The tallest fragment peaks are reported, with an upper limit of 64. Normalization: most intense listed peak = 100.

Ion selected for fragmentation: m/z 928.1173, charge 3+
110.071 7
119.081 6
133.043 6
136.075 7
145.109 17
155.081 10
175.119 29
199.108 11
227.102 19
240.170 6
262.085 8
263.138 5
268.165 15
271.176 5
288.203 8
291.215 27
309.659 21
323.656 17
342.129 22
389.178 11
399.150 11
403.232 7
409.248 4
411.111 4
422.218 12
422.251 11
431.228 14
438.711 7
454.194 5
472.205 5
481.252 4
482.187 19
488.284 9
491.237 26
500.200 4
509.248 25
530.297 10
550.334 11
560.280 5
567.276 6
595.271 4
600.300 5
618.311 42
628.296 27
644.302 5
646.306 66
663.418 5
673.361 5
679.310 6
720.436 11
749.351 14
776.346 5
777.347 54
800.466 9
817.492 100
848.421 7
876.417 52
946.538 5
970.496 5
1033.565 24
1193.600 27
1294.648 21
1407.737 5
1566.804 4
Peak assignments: y1 (175.119), y2 (288.203), y4 (550.334), y5 (663.418), y6 (720.436), y7 (817.492), y7^2+ (409.248), y8 (946.538), y9 (1033.565), y10 (1193.600), y11 (1294.648), y12 (1407.737), b2 (422.218), b3 (509.248), b4 (646.306), b4^2+ (323.656), b5 (777.347), b5^2+ (389.178), b6 (876.417), b6^2+ (438.711), y2-NH3 (271.176), y7-NH3 (800.466), b3-H2O (491.237), b4-H2O (628.296), a3 (481.252), a4 (618.311), a5 (749.351), a6 (848.421), PG internal (155.081), PE-CO internal (199.108), PE internal (227.102), TC[+57.0215] internal (262.085), YV internal (263.138), PGI internal (268.165), PED internal (342.129), PEDG internal (399.150), PGIY internal (431.228), PEDGT internal (500.200), PGIYV internal (530.297), imm H (110.071), imm C(cam) (133.043), imm Y (136.075), cleaved tag (145.109)
Rank 1: [+144.1021]-YNSHMVPEDGTLTC[+57.0215]SEPGIYVLR
Confidence: 0.99
Mods: an iTRAQ 4-plex tag on the N-terminus and carbamidomethylation on C14
Monoisotopic mass: 2781.3224 Da
Error: +2.8 ppm
Explained intensity: 82%
Bond coverage: 16 of 22
From protein: SEC14-like protein 2 (Sec14l2, Q99J08)
Protein's organism: Mus musculus
Measured neutral mass: 2781.330 Da
Order not shown by the fragments: Y1-N2, P7-T11, Y20-V21

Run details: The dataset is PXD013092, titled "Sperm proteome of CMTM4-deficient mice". The sample was sourced from Mus musculus. Peptides were produced with trypsin as the protease. Spectra from Q Exactive.